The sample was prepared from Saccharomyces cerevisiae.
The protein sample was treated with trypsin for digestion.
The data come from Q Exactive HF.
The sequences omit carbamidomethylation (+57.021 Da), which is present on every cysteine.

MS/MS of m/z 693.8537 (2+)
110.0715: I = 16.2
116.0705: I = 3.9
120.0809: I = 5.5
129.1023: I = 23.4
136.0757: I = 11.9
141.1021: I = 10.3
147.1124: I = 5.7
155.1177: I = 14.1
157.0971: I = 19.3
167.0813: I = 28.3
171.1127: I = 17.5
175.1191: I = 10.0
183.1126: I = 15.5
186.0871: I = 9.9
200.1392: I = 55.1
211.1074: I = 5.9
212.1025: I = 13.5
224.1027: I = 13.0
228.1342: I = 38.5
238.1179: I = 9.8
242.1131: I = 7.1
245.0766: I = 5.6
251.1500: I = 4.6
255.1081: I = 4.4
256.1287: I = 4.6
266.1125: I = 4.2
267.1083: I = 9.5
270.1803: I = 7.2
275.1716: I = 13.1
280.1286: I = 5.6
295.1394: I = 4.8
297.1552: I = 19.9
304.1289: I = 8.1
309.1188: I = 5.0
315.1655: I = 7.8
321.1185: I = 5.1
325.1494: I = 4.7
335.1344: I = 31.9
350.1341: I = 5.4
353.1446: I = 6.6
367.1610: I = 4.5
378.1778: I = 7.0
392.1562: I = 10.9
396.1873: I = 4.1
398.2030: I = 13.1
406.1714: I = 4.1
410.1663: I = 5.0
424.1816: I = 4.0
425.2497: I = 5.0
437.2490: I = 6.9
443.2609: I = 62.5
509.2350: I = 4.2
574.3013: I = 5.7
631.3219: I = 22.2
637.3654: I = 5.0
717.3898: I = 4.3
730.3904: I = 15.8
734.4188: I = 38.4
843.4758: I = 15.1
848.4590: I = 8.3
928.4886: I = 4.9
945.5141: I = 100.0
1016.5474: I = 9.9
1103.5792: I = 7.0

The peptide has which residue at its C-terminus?
R (arginine).

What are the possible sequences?
EGPSAPNPSLYVR
Estimated probability: 99%
Other possibilities: none found

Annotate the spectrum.
y8 945.5141; y6 734.4188; GPS-18 internal 224.1027; Y immonium 136.0757; y1 175.1191; y9 1016.5474; y7 848.4590; GPS internal 242.1131; y10 1103.5792; y3 437.2490; b4-18 353.1446; y5 637.3654; y8-17 928.4886; a3 256.1287; y6-17 717.3898; b3-18 266.1125; PNPS internal 396.1873; b5-18 424.1816

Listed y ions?
y1, y3, y5, y6, y7, y8, y9 and y10.

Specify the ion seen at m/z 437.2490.
The peak at m/z 437.2490 is y3: the last 3 residues (YVR), charge 1+.

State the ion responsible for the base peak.
The ion at m/z 945.5141 is y8, corresponding to the last 8 residues (PNPSLYVR), charge 1+.